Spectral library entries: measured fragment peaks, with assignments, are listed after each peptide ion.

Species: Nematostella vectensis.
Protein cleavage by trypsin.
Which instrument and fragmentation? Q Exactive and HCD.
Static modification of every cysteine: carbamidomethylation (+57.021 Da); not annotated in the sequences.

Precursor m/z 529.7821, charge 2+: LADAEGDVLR
74.061 (12.9)
84.045 (18.5) "E-H2O immonium"
84.082 (18.1)
86.097 (100.0) "L/I immonium"
88.040 (3.9) "D immonium"
97.721 (6.6)
101.072 (10.0)
102.055 (14.0) "E immonium"
110.072 (11.1)
120.081 (13.0)
129.103 (31.4)
130.050 (4.5)
130.087 (8.0)
133.061 (13.8)
136.076 (20.3)
143.118 (3.5)
147.077 (3.7)
147.113 (16.9)
155.081 (6.7)
157.134 (28.1) "a2"
159.077 (16.4)
159.091 (3.9)
173.093 (7.9)
173.129 (3.5)
175.119 (18.5) "y1"
185.129 (20.9) "b2"
187.072 (4.2)
195.077 (3.6)
198.089 (4.3)
212.102 (3.6)
215.140 (7.5)
226.119 (4.3)
227.067 (3.7)
235.145 (7.0)
246.157 (10.2)
261.119 (4.4)
274.189 (15.7)
276.065 (9.5)
288.204 (7.7) "y2"
300.084 (10.5)
300.156 (12.5) "b3"
310.177 (8.8)
323.172 (4.3)
325.115 (3.3)
340.162 (7.9)
373.213 (3.3)
387.272 (3.8) "y3"
391.093 (17.5)
457.242 (7.1)
520.743 (3.5)
556.322 (33.1)
559.321 (17.4) "y5"
572.271 (10.9)
643.345 (3.5)
644.341 (11.3)
669.402 (4.0)
671.343 (3.8) "y6-NH3"
688.372 (12.8) "y6"
690.302 (3.9)
759.404 (14.6) "y7"
784.431 (11.2)
874.430 (33.7) "y8"
875.422 (10.7)
945.461 (10.3) "y9"
Certainty: 99%

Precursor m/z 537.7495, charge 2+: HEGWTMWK
84.045 (16.3) "E-H2O immonium"
84.082 (37.9) "K-NH3 immonium"
86.097 (94.2)
86.102 (4.7)
97.722 (18.4)
100.113 (18.2)
101.071 (5.3)
102.056 (15.9) "E immonium"
104.053 (17.7) "M immonium"
110.072 (100.0) "H immonium"
116.072 (5.4)
120.081 (46.4)
127.087 (6.1)
129.103 (40.8) "y1-H2O"
130.087 (23.1) "y1-NH3"
136.076 (23.0)
138.067 (4.4)
147.077 (12.9)
147.113 (33.5) "y1"
150.059 (22.3)
155.082 (11.8)
159.092 (50.8) "W immonium"
173.129 (4.7)
175.120 (4.1)
183.149 (4.4)
185.092 (6.1)
195.089 (7.5)
199.109 (5.4)
199.181 (16.3)
203.103 (4.5)
213.089 (4.3)
217.119 (32.7)
227.176 (6.3)
228.135 (12.6)
231.099 (15.4)
233.165 (6.0)
239.114 (18.2) "a2"
249.099 (11.7) "b2-H2O"
261.091 (14.2)
261.160 (6.2)
266.126 (6.9)
267.109 (25.0) "b2"
288.172 (4.4)
293.114 (15.0)
309.155 (5.1)
316.167 (4.6) "y2-NH3"
333.194 (21.6) "y2"
394.245 (22.6)
399.231 (4.3)
402.235 (12.3)
422.241 (62.2)
464.237 (7.6) "y3"
542.240 (5.0)
593.247 (4.1) "b5-H2O"
611.253 (6.3) "b5"
668.412 (7.8)
696.404 (13.3)
699.401 (7.3)
742.296 (14.4) "b6"
779.438 (15.3)
797.453 (7.4)
808.378 (20.9) "y6"
926.507 (4.6)
937.421 (15.5) "y7"
Certainty: 98%

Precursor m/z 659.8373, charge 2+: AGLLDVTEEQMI
97.724 (13.3)
101.072 (16.3) "a2"
102.056 (18.8) "E immonium"
104.054 (100.0) "M immonium"
110.072 (13.4)
115.087 (5.3)
120.081 (59.0)
129.066 (12.1) "b2"
129.103 (39.8)
130.066 (12.3)
130.087 (4.7)
132.103 (63.5) "y1"
136.076 (38.1)
143.118 (9.3)
147.077 (10.0)
147.113 (11.6)
157.098 (12.6)
159.092 (25.5)
171.113 (8.3)
185.165 (7.9)
187.109 (8.2)
197.129 (13.0)
199.181 (14.7)
201.124 (14.9)
203.103 (9.7)
213.161 (4.8)
215.139 (16.1)
216.098 (4.7)
217.137 (5.1)
227.176 (9.6)
228.136 (10.9)
231.098 (25.0)
240.098 (14.3)
242.150 (37.8) "b3"
243.134 (14.2)
244.094 (4.8)
244.166 (5.0)
258.109 (13.5)
261.160 (11.6)
263.143 (43.4) "y2"
279.135 (16.0)
284.101 (5.2)
296.197 (8.0)
327.239 (8.3) "a4"
339.167 (7.9)
343.163 (5.2)
355.236 (9.7) "b4"
357.178 (9.8)
360.142 (9.5) "internal TEE"
382.175 (8.5)
424.257 (9.5)
452.252 (14.1) "b5-H2O"
456.245 (12.4)
470.197 (4.7)
470.261 (12.8) "b5"
488.202 (11.8) "internal TEEQ"
569.333 (11.5) "b6"
619.242 (8.1)
670.375 (4.7) "b7"
776.392 (12.3)
781.405 (8.8) "b8-H2O"
928.450 (10.2) "b9"
1047.569 (4.9)
1056.514 (11.7) "b10"
Certainty: 99%

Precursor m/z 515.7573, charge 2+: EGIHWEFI
72.082 (13.5)
84.045 (7.3) "E-H2O immonium"
84.082 (1.8)
86.097 (100.0) "L/I immonium"
88.040 (1.2)
97.721 (2.7)
97.728 (1.7)
101.072 (3.8)
102.056 (5.4) "a1"
104.054 (3.7)
110.072 (8.3) "H immonium"
115.087 (6.4)
120.068 (1.2)
120.081 (56.0) "F immonium"
129.103 (5.0)
130.066 (5.9)
132.102 (31.5) "y1"
136.076 (7.1)
143.082 (2.2)
143.118 (3.8) "internal GI-CO"
147.113 (1.1)
157.134 (1.8)
159.079 (1.2) "a2"
159.092 (3.5) "W immonium"
166.087 (4.6)
169.134 (1.1)
171.114 (2.2) "internal GI"
197.129 (2.0)
199.182 (1.6)
201.124 (4.7)
203.139 (2.1)
211.146 (1.5)
211.181 (1.7)
214.119 (4.1)
215.139 (5.1)
229.119 (1.2)
242.150 (2.1)
243.135 (1.3)
271.140 (1.9)
279.172 (7.2) "y2"
284.198 (1.6)
288.106 (1.1)
313.193 (2.2)
324.143 (1.1)
343.235 (5.6)
360.608 (1.1)
384.597 (1.1)
389.524 (1.1)
402.244 (1.5)
409.218 (1.3) "a4"
419.200 (6.4) "b4-H2O"
437.215 (2.2) "b4"
577.294 (1.7)
589.367 (1.5)
605.280 (5.9) "b5-H2O"
623.289 (2.2) "b5"
715.355 (2.0)
718.409 (1.3)
724.337 (1.6)
734.327 (13.0) "b6-H2O"
752.338 (6.6) "b6"
871.398 (1.4)
881.398 (2.3) "b7-H2O"
899.402 (1.6) "b7"
Certainty: 90%